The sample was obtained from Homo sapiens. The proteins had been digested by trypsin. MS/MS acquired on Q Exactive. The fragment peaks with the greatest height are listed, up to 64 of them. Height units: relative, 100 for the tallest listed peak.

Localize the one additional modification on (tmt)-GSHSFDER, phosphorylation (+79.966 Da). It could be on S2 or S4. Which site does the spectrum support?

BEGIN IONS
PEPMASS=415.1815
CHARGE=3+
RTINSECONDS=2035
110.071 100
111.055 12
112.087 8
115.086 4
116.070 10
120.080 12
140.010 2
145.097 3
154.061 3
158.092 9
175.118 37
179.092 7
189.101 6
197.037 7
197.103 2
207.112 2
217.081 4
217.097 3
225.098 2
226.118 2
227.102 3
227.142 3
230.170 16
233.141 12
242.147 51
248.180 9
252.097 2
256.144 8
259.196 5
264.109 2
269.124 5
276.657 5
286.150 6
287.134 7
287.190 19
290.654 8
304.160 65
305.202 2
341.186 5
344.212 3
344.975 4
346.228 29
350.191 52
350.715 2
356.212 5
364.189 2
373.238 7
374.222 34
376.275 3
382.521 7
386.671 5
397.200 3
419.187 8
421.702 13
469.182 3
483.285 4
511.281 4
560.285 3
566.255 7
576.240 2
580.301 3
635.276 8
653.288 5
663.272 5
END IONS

S4 carries the modification: (tmt)-GSHS(ph)FDER. The signal assigned to b3++ at 256.144, b2 at 374.222 and b3 at 511.281 is compatible with S4 and not with S2.

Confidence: secure
Marked peaks: 110.071 -> imm. H; 112.087 -> imm. R-NH3; 120.080 -> imm. F; 158.092 -> y1-NH3; 175.118 -> y1; 197.103 -> internal-SH-CO; 225.098 -> internal-SH; 230.170 -> tag ion; 256.144 -> b3++; 259.196 -> a1; 286.150 -> y2-H2O; 287.134 -> y2-NH3; 287.190 -> b1; 290.654 -> b4-H3PO4++; 304.160 -> y2; 346.228 -> a2; 356.212 -> b2-H2O; 364.189 -> b5-H3PO4++; 374.222 -> b2; 382.521 -> p-H3PO4+++; 386.671 -> y6-H3PO4++; 419.187 -> y3; 421.702 -> b6-H3PO4++; 483.285 -> a3; 511.281 -> b3; 566.255 -> y4; 580.301 -> b4-H3PO4; 635.276 -> y5-H3PO4